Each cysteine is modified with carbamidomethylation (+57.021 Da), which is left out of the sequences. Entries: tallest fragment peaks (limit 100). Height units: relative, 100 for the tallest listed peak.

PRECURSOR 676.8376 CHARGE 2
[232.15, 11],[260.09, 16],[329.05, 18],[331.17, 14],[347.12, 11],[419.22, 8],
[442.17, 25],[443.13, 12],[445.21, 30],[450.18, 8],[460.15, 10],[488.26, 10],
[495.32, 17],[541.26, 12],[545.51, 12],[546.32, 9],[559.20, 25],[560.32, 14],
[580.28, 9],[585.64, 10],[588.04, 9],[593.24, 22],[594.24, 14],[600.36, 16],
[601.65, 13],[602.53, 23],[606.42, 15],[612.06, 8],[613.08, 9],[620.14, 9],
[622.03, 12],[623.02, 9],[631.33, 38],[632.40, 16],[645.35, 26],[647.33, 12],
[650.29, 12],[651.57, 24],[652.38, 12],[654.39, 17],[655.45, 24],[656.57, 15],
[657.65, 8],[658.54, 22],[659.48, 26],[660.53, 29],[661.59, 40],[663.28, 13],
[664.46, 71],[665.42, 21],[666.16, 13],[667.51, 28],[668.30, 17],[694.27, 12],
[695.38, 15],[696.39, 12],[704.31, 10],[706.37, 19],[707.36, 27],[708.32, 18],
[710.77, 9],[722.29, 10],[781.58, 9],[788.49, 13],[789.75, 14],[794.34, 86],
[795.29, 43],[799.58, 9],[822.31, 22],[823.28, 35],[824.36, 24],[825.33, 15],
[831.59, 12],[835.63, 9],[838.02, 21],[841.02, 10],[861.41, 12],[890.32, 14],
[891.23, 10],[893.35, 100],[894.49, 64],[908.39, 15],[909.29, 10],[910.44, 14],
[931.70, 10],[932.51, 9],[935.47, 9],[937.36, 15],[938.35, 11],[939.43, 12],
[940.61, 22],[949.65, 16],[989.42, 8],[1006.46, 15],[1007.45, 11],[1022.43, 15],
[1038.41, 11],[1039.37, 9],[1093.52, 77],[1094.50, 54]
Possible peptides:
- CVSIVYWNPSK (99%)
Formula: C62H93N15O17S
Calculated monoisotopic mass: 1351.6595 Da
Error: +0.9 ppm
Order not shown by the fragments: C1-V2, P9-K11
Annotation:
893.35	y7
794.34	y6
1093.52	y9
894.49	y7 isotope
1094.50	y9 isotope
795.29	y6 isotope
631.33	y5
445.21	y4
442.17	b4-H2O
559.20	b5
329.05	b3-H2O
632.40	y5 isotope
260.09	b2
908.39	b7
1006.46	y8
1022.43	b8
331.17	y3
541.26	b5-H2O
1007.45	y8 isotope
232.15	a2
347.12	b3
460.15	b4
722.29	b6
704.31	b6-H2O
909.29	b7 isotope
989.42	y8-NH3

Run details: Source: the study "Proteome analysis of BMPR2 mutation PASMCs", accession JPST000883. The sample is from Mus musculus. Sample conditions: material: pulmonary artery smooth muscle cells; genotype: BMPR2 mutant, PERK conditional knockout; treatment: hypoxia. Protease: trypsin. Spectra from Orbitrap Fusion ETD. Fragments were measured at unit resolution, so match them within 0.5 m/z.